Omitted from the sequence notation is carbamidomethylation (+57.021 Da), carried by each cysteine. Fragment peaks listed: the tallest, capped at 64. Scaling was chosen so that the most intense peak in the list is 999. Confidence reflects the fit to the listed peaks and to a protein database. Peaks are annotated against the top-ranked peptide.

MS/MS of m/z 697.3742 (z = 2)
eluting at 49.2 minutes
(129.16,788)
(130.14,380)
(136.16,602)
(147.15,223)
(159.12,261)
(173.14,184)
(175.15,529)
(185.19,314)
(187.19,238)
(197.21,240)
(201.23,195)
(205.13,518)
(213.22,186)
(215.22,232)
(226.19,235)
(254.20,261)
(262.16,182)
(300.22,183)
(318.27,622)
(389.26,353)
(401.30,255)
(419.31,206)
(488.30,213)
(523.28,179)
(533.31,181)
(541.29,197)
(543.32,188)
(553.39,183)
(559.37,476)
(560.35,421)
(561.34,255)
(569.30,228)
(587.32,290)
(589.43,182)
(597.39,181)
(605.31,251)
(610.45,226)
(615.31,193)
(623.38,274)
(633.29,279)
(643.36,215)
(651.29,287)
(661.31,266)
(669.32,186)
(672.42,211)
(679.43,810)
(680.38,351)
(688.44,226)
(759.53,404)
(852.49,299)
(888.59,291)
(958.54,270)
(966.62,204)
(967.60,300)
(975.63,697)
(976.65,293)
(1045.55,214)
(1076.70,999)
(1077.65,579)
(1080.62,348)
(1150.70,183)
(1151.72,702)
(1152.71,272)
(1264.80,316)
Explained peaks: 175.15 y1 | 389.26 y3 | 559.37 y5 | 672.42 y6 | 759.53 y7 | 888.59 y8 | 975.63 y9 | 1076.70 y10 | 205.13 b2 | 318.27 b3 | 419.31 b4 | 958.54 y9-NH3 | 187.19 b2-H2O | 300.22 b3-H2O | 401.30 b4-H2O | 488.30 b5-H2O or y4 | 688.44 parent-H2O^2+ | 976.65 y9 iso1 | 1077.65 y10 iso1
Interpretation: M(ox)GLTSESIAVITR
Confidence: very strong, 99%
Mods: oxidation on M1 | Monoisotopic mass: 1392.7283 Da | Mass error: +4.0 ppm | Matched intensity: 37% | From protein: Uncharacterized protein (Tb08.5H5.480, Q57UJ2) | Species: Trypanosoma brucei

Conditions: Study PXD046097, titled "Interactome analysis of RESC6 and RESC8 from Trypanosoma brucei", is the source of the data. The biological source of the sample is Trypanosoma brucei. Sample details: strain: procyclic form 29-13; material: mitochondrial extract; extract: streptavidin pulldown of biotinylated proteins; genotype: RESC8-TurboID, RESC14 RNAi. Proteolytic enzyme: trypsin. Data were collected with HCD fragmentation on Orbitrap Fusion Lumos. Fragment tolerance: 0.5 m/z.